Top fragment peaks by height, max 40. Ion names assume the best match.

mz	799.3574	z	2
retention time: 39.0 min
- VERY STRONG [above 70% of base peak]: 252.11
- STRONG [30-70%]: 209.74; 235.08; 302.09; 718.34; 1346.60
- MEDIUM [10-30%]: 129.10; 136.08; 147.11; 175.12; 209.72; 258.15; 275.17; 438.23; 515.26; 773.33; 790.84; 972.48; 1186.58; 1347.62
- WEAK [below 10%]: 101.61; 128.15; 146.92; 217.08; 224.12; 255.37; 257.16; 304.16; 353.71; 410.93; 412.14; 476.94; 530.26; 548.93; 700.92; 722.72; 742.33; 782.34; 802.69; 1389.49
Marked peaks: 129.10 (y1-H2O), 136.08 (Imm-Y), 147.11 (y1), 224.12 (a2), 235.08 (b2-NH3), 252.11 (b2), 257.16 (y2-H2O), 258.15 (y2-NH3), 275.17 (y2), 412.14 (b3), 438.23 (y3), 742.33 (y12^2), 790.84 (precursor-NH3^2), 972.48 (y8), 1186.58 (y10), 1346.60 (y11)
Candidate peptides: {"NHC(cam)DVAVNSYYQK": "99%"}
Calculated mass: 1596.6991 Da
Precursor mass error: +0.7 ppm
Intensity explained: 52%
Bond coverage: 7 of 12
Precursor neutral mass: 1596.700 Da
Order taken from the database: D4-V5, A6-Y10

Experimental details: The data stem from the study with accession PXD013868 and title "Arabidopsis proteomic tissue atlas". The sample originates from Arabidopsis thaliana. Sample details: strain: Columbia-0; genotype: wild type. Protein digestion was performed with trypsin. The instrument was Q Exactive HF, and the fragmentation method was HCD.